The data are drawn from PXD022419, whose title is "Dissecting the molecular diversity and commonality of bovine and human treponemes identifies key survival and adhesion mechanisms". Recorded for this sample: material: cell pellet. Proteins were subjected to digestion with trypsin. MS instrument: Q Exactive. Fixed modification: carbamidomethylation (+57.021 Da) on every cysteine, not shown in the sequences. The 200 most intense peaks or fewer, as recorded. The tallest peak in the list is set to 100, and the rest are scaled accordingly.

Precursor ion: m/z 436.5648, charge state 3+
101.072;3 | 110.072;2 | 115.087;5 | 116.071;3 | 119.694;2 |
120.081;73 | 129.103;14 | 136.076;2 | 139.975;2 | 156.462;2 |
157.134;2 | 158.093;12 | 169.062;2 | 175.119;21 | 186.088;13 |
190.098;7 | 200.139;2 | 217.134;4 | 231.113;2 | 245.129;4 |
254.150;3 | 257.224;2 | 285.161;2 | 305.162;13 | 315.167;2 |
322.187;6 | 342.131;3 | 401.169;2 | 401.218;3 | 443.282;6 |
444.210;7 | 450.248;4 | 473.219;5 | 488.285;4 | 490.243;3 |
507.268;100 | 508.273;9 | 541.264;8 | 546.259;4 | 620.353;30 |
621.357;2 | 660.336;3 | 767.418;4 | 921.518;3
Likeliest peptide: AKDEPFIGQFR - 99%
Theoretical neutral mass: 1306.6670 Da; Precursor mass error: +4.3 ppm; Observed mass: 1306.673 Da; Order not shown by the fragments: A1-K2
Ions assigned:
507.268	y4
120.081	immonium F
620.353	y5
175.119	y1
186.088	GQ internal
305.162	y2-NH3
158.093	y1-NH3
508.273	y4 M+1
541.264	b5
444.210	b4
322.187	y2
245.129	PF internal
217.134	PF-CO internal
767.418	y6
546.259	y9-NH3^2
450.248	y3
490.243	y4-NH3
401.218	b7^2
342.131	DEP internal
101.072	immonium Q
200.139	b2
315.167	b3
621.357	y5 M+1